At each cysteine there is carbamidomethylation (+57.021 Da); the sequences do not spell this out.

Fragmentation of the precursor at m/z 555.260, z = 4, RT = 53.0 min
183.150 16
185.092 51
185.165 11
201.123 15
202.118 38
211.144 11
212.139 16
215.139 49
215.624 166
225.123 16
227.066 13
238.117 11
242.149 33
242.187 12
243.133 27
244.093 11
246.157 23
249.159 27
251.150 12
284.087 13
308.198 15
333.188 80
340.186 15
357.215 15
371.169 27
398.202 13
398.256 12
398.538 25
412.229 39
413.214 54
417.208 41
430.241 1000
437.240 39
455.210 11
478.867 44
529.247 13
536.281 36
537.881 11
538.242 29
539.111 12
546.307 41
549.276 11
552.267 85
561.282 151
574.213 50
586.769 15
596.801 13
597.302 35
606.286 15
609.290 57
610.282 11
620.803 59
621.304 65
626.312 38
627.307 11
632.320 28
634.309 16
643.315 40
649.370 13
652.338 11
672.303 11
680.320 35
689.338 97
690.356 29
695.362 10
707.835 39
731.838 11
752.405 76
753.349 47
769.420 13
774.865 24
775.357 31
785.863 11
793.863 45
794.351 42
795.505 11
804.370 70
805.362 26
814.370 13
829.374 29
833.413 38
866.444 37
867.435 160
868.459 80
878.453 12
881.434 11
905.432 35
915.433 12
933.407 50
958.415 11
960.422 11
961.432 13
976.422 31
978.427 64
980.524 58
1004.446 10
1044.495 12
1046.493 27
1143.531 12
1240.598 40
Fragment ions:
y2: 246.157
y3: 333.188
y4: 430.241
y4 2+: 215.624
y5: 561.282
y6: 632.320
y7: 689.338
y8: 804.370
y9: 933.407
y10: 1046.493
y11: 1143.531
y12: 1240.598
y12 2+: 620.803
b2: 185.092
b3: 371.169
b8: 978.427
b9 2+: 538.242
b10 2+: 586.769
b11 2+: 643.315
b12 2+: 707.835
b14 2+: 793.863
b15 2+: 829.374
y4-H2O: 412.229
y4-NH3: 413.214
y7-NH3: 672.303
y17-H2O 2+: 915.433
b8-H2O: 960.422
b9-H2O 2+: 529.247
b11-H2O 2+: 634.309
int(PL-CO): 183.150
int(PL): 211.144
int(LE-CO): 215.139
int(LE-H2O): 225.123
int(LE): 243.133
int(DGA): 244.093
int(PPL): 308.198
int(PLE): 340.186
int(PPLE): 437.240
int(PLED): 455.210
int(PPLED): 552.267
int(PPLEDG): 609.290
y12 2+ M+1: 621.304
b8-H2O M+1: 961.432
Interpretation: SPWSNKYDPPLEDGAMPSAR (confident)
Modifications: none; Calculated monoisotopic mass: 2217.0161 Da; Protein: F-actin-capping protein subunit beta (CAPZB, P47756)

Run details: Derived from Homo sapiens. The protease used was trypsin. How were the ions fragmented? By HCD.